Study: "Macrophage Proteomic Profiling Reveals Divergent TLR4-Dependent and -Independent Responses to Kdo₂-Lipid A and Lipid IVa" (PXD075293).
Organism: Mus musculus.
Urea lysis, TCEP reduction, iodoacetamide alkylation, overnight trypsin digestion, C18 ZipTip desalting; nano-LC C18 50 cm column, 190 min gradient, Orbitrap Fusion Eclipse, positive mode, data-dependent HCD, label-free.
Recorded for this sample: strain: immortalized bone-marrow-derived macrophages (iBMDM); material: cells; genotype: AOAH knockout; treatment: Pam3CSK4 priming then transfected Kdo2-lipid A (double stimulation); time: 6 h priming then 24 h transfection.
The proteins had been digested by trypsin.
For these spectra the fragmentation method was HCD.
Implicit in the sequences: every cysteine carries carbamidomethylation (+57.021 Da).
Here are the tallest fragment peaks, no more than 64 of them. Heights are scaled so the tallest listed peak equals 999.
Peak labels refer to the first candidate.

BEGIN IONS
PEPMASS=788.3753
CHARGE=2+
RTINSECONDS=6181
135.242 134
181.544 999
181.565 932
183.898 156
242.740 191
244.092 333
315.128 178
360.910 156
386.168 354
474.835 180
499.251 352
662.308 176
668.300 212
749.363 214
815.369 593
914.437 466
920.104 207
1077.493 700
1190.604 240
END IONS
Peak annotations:
* 668.30 = y5
* 815.37 = y6
* 914.44 = y7
* 1077.49 = y8
* 244.09 = b3
* 315.13 = b4
* 386.17 = b5
* 499.25 = b6
* 662.31 = b7
First choice: DAGAALYVFSEYNR, 99%
Modified residues: none
Molecular formula: C71H102N18O23
Mass error: -0.3 ppm
Cleavages seen: 7 of 13
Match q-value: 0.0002
Source protein: Zinc phosphodiesterase ELAC protein 2 (Elac2, Q80Y81)
Residues the ladder does not order: D1-G3, S10-R14